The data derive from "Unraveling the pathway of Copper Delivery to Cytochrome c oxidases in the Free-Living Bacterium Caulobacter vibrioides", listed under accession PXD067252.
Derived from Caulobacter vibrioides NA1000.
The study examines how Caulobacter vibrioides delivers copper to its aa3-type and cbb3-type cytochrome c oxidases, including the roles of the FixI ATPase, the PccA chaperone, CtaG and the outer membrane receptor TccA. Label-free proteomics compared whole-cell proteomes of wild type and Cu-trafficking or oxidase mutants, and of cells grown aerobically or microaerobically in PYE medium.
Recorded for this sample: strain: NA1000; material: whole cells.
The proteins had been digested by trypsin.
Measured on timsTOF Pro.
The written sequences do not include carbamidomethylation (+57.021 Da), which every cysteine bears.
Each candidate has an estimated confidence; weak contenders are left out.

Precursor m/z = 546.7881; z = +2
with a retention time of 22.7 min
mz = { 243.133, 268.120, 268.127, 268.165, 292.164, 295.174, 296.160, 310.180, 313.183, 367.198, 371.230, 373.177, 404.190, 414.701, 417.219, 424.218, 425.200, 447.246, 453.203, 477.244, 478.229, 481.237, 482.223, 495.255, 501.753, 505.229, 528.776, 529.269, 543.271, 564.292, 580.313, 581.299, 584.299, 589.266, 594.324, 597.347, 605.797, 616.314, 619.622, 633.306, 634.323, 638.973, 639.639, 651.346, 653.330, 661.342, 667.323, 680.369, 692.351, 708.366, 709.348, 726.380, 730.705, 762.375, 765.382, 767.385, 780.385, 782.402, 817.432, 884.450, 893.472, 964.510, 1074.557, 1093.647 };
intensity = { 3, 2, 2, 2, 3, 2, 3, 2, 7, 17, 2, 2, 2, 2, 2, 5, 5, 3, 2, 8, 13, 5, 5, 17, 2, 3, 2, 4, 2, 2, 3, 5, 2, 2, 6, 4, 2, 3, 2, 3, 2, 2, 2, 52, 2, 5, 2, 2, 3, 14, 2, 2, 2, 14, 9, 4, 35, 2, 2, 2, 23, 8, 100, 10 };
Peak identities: y2 at 310.180; y3 at 367.198; y4 at 495.255; y5 at 594.324; y6 at 651.346; y7 at 780.385; y8 at 893.472; y8^2 at 447.246; y9 at 964.510; b3 at 313.183; b7 at 726.380; y2-H2O at 292.164; y4-H2O at 477.244; y4-NH3 at 478.229; y6-NH3 at 634.323; y7-H2O at 762.375; b3-H2O at 295.174; b3-NH3 at 296.160; b4-H2O at 424.218; b4-NH3 at 425.200; b5-H2O at 481.237; b5-NH3 at 482.223; b6-H2O at 580.313; b6-NH3 at 581.299; b7-H2O at 708.366; b7-NH3 at 709.348; b8-H2O at 765.382; int. LE at 243.133
Leading candidate: QALEGVQGYK [near certain]
Modifications: none; Calculated mass: 1091.5611 Da; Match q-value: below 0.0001; Protein: Histidinol-phosphate aminotransferase 2 (hisC2, Q9A5B6); Protein positions: 24-33; Precursor neutral mass: 1091.562 Da; Residues the ladder does not order: Y9-K10